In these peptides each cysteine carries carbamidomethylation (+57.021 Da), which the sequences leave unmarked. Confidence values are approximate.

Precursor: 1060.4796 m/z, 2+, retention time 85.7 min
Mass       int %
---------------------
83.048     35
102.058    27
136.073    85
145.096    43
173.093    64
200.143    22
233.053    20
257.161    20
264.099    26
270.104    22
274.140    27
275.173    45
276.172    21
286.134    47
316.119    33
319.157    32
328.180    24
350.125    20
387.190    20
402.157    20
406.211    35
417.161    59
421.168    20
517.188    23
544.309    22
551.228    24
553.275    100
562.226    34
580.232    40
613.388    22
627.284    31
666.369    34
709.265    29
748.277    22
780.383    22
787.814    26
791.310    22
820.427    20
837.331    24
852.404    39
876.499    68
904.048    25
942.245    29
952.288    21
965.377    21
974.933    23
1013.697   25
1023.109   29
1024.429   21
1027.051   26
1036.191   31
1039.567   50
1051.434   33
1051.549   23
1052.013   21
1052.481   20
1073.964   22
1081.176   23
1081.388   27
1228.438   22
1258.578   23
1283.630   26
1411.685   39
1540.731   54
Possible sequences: {"TAEDYEGADEYPLIFMQK": 0.99}
Chemical formula: C95H138N20O33S; Monoisotopic mass: 2118.9456 Da; Precursor mass error: -0.4 ppm; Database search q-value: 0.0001; Protein match: Dimethyl sulfoxide reductase (dmsA, I3R6N6); Taxon: Haloferax mediterranei; Precursor neutral mass: 2118.945 Da; Residues whose order the peaks leave open: T1-A2, E3-D4, G7-A8, D9-E10, P12-L13, Q17-K18
Matched peaks:
275.173  y2
406.211  y3
553.275  y4
666.369  y5
876.499  y7
1039.567  y8
1283.630  y10
1411.685  y12
1540.731  y13
852.404  y14^2
173.093  b2
417.161  b4
580.232  b5
709.265  b6
837.331  b8
1081.388  b10
257.161  y2-H2O
748.277  b7-H2O
145.096  a2
274.140  a3
421.168  internal-YEGA
136.073  imm(Y)

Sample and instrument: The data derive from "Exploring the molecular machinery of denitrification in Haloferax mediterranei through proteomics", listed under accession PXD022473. Derived from Haloferax mediterranei ATCC 33500. Conditions of this sample: strain: R-4 (ATCC 33500); material: membrane fraction (detergent micelles); genotype: wild type; treatment: anaerobic with 50 mM nitrate (denitrifying); time: 6 days anaerobic incubation; medium: 20% salt water with 0.5% yeast extract; extract: Triton X-100 solubilised membrane proteins; method: reversed-phase peptide LC, positive ESI QTOF, Auto MS/MS. For digestion, trypsin was used. Fragmentation | CID.